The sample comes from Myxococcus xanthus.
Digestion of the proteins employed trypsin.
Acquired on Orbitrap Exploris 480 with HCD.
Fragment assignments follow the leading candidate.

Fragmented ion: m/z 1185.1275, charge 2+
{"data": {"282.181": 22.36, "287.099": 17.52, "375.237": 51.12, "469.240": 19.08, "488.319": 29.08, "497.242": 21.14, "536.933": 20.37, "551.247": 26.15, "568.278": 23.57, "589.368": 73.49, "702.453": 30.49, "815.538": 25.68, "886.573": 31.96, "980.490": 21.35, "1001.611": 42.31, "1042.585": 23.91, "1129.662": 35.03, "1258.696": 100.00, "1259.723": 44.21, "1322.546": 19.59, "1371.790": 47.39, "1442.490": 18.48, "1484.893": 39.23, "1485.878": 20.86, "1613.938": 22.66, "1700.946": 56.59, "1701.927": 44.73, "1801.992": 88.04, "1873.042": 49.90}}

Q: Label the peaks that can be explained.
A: y3 +SIR 375.237, y4 +L 488.319, y5 +T 589.368, y6 +L 702.453, y7 +L 815.538, y8 +A 886.573, y9 +D 1001.611, y10 +Q 1129.662, y11 +E 1258.696, y12 +L 1371.790, y13 +L 1484.893, y14 +E 1613.938, y15 +S 1700.946, y16 +T 1801.992, y17 +A 1873.042, b3 +DGN 287.099, b5 +PI 497.242, b6 +A 568.278, b6-NH3 551.247, a5 469.240, internal PIA 282.181

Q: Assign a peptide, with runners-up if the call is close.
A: DGNPIATSELLEQDALLTLSIR
Confidence: 99%

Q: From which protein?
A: Type IV secretion protein Rhs (BHS09_27880, A0AAE6KUJ8), residues 47 to 68.

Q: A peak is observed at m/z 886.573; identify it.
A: What appears at m/z 886.573 is y8, namely the last 8 residues (ALLTLSIR), charge 1+.

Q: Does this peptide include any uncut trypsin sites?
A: No, none.